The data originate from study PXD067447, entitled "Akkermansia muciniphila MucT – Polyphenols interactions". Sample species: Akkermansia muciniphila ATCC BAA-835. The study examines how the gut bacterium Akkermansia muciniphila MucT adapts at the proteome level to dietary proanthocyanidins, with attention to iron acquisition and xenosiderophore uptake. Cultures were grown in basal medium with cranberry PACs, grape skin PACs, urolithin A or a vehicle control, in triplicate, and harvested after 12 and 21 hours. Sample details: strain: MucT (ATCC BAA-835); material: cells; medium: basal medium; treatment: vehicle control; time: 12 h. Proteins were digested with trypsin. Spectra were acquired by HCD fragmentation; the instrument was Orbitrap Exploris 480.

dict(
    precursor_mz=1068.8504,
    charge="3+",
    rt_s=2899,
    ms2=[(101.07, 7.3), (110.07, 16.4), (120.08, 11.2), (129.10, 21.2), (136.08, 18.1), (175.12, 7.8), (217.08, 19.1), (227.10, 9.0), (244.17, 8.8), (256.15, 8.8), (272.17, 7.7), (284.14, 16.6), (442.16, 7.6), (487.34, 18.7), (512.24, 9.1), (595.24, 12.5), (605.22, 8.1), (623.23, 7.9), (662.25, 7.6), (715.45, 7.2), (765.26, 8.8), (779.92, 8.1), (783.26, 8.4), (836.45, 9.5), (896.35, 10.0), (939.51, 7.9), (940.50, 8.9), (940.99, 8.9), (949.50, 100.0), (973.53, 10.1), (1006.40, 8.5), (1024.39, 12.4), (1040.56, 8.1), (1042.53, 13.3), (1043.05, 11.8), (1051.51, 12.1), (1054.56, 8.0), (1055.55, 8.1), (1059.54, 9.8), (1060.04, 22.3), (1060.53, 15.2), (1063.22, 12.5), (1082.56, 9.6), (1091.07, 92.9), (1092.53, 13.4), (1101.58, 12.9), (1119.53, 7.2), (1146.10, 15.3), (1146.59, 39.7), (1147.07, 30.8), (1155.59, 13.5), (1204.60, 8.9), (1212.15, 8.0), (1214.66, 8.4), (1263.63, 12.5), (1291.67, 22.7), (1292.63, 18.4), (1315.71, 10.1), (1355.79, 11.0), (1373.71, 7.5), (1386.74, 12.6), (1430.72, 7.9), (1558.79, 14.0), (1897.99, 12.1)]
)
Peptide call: TDEGGYGCIQPWPELGDATLQEELDALRK
Estimated probability: 90%
Could also be: none
Modified residues: none
Elemental formula: C139H214N36O49S
Monoisotopic mass: 3203.5081 Da
Backbone bonds with an ion: 16 of 28
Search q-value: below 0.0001
Neutral mass: 3203.529 Da
Residues the ladder does not order: T1-D2, E3-Y6, G7-C8, P13-E14, G16-D17, L24-D25, A26-K29
Fragment annotation:
101.07  Q immonium
129.10  y1-H2O
136.08  Y immonium
217.08  b2
227.10  int. PE
244.17  y4²⁺
256.15  int. PW-CO
284.14  int. PW
442.16  b5-H2O
487.34  y4
512.24  int. PELGD
595.24  a6
605.22  b6-H2O
623.23  b6
662.25  b7-H2O
715.45  y6
765.26  b8-H2O
779.92  y14²⁺
783.26  b8
836.45  y15²⁺
896.35  b9
940.50  y17-H2O²⁺
940.99  y17-NH3²⁺
949.50  y17²⁺
973.53  y8
1006.40  b10-H2O
1024.39  b10
1042.53  y18²⁺
1082.56  y19-NH3²⁺
1091.07  y19²⁺
1101.58  y9
1146.10  y20-H2O²⁺
1146.59  y20-NH3²⁺
1214.66  y10
1291.67  y23²⁺
1315.71  y11
1386.74  y12
1558.79  y14
1897.99  y17